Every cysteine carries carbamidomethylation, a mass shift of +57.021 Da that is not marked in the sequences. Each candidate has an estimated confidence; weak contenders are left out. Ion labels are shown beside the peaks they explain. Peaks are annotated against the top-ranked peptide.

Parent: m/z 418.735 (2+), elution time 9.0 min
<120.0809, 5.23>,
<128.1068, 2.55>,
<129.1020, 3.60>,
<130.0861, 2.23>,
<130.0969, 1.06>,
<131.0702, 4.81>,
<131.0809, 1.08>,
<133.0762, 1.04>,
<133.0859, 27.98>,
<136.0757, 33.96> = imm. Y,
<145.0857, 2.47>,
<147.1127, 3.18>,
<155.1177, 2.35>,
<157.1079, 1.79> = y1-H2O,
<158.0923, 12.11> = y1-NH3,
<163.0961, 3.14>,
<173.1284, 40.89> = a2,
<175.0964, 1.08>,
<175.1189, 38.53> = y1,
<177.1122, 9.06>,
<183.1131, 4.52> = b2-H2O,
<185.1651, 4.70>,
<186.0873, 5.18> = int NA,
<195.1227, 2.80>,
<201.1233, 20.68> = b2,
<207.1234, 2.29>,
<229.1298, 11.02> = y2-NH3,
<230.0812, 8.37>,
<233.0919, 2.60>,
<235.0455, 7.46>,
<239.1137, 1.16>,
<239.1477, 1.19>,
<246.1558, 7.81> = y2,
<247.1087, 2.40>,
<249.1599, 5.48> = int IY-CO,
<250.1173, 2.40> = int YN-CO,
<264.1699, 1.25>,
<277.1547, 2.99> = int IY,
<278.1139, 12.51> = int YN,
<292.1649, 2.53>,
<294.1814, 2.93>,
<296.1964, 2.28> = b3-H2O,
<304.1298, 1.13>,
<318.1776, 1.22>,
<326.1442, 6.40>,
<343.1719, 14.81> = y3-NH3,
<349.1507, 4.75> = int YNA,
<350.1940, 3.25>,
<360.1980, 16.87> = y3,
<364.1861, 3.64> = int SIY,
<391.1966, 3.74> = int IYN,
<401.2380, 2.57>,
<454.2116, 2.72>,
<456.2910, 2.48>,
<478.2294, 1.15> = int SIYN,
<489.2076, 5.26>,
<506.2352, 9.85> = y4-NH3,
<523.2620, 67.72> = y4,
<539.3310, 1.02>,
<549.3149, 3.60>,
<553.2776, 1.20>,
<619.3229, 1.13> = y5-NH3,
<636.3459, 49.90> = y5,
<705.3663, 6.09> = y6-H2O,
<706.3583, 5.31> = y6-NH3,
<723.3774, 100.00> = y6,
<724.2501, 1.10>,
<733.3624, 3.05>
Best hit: ISIYNAR [99%]
Explained intensity: 77% | Neutral mass: 835.455 Da | Termini: one end was not made by the enzyme | Residues the ladder does not order: none

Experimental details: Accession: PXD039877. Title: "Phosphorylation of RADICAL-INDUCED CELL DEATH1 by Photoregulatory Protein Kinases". The sample was obtained from Arabidopsis thaliana. Conditions of this sample: material: recombinant GST-RCD1 protein; treatment: in vitro kinase assay with GST-PPK1; extract: TiO2 phosphopeptide enrichment. The protease here was trypsin. Mass spectrometer Q Exactive HF, fragmentation HCD.